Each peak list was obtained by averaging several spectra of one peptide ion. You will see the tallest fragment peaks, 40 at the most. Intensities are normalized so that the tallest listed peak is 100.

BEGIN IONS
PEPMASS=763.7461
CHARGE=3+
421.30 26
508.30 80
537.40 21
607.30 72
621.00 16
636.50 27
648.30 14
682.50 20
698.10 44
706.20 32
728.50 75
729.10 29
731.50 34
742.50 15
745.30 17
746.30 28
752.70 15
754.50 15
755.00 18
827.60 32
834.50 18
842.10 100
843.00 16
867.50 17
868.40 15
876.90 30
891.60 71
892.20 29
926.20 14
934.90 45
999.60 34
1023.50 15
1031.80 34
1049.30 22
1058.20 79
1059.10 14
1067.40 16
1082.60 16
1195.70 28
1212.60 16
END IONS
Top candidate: GVAPIVVENVAYNEQVVSFVR
Certainty: 99%
Alternatives: none
Modified residues: none
Chemical formula: C104H165N27O31
Calculated mass: 2288.2165 Da
Taxon: Schizosaccharomyces pombe
Stretches of unproven order: G1-V2, P4-V6, E8-A11, N13-E14, Q15-V16, F19-V20
Annotated peaks: 421.30 y3+ | 508.30 y4+ | 537.40 b6+ | 607.30 y5+ | 621.00 y10++ | 636.50 b7+ | 706.20 y12++ or y6+ | 728.50 b14++ | 827.60 y14++ | 834.50 y7+ | 842.10 b16++ | 876.90 y15++ | 891.60 b17++ | 926.20 b18-H2O++ or y16++ | 934.90 b18++ | 999.60 b19-H2O++ | 1031.80 y18++ | 1049.30 b20-H2O++ | 1058.20 b20++ | 1067.40 y19++ | 1212.60 b12+

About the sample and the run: Sample from Schizosaccharomyces pombe. Precursors were fragmented using CID. Fragment m/z values are accurate only to about 0.5.